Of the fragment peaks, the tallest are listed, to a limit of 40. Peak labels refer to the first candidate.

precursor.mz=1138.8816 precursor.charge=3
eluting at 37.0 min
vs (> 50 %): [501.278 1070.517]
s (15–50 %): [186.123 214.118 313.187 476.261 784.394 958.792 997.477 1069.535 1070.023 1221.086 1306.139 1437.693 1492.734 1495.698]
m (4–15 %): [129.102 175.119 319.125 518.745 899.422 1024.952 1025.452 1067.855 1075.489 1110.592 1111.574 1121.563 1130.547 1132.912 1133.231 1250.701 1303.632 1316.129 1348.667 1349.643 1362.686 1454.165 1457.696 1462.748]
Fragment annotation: 175.119 [y1]; 501.278 [y5]; 784.394 [y8]; 899.422 [y9]; 518.745 [y10^2]; 1024.952 [y19^2]; 1437.693 [y27^2]; 1067.855 [y30^3]; 214.118 [b2]; 313.187 [b3]; 1316.129 [b24^2]; 1457.696 [b27^2]; 186.123 [a2]; 1025.452 [y19^2 13C]
Likeliest peptide: NVVIDGPDLTLKTPTAFSC[+71.0371]GFMHDPADPATGR, probability 35%

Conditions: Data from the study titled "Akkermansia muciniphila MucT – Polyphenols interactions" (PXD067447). Organism(s): Akkermansia muciniphila ATCC BAA-835. Conditions of this sample: strain: MucT (ATCC BAA-835); material: cells; medium: basal medium; treatment: vehicle control; time: 21 h. Protein digestion was performed with trypsin. Data were collected with HCD fragmentation on Orbitrap Exploris 480.